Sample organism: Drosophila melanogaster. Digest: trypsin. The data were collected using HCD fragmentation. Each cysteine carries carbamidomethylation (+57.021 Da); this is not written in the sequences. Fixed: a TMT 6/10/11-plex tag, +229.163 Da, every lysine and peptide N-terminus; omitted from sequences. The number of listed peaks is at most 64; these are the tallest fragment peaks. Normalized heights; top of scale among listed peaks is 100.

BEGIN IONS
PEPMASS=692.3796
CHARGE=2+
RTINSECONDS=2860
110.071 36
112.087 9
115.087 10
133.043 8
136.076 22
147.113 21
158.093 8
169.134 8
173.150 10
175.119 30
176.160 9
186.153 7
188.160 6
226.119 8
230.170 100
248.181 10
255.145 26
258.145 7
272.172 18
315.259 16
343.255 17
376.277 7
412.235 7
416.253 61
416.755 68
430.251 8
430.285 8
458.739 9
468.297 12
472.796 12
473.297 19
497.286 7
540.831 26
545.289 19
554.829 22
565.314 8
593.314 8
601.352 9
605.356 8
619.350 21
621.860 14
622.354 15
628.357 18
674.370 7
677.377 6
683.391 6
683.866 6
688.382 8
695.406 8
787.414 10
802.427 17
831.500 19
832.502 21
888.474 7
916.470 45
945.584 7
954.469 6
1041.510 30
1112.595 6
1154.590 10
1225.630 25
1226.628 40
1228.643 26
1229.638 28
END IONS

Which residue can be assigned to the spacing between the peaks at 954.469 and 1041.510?
That is a gap of 87.041, so it matches serine (S) (residue mass 87.032).

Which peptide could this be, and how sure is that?
LSGNSNNPVPR, probability 99%

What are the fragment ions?
ion	m/z
whole tag	230.170
b7	916.470
y10	1041.510
y1	175.119
y2-NH3	255.145
y2	272.172
b6	802.427
b1	343.255
a1	315.259
y4	468.297
b4	601.352
immonium R-NH3	112.087
y1-NH3	158.093
y5-NH3	565.314
b2	430.285
b5	688.382
a7	888.474
b9	1112.595
prec-NH3^2	683.866
y9	954.469

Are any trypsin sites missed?
No.

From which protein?
Kinesin-like protein (neb, Q7JMZ1), residues 556 to 566.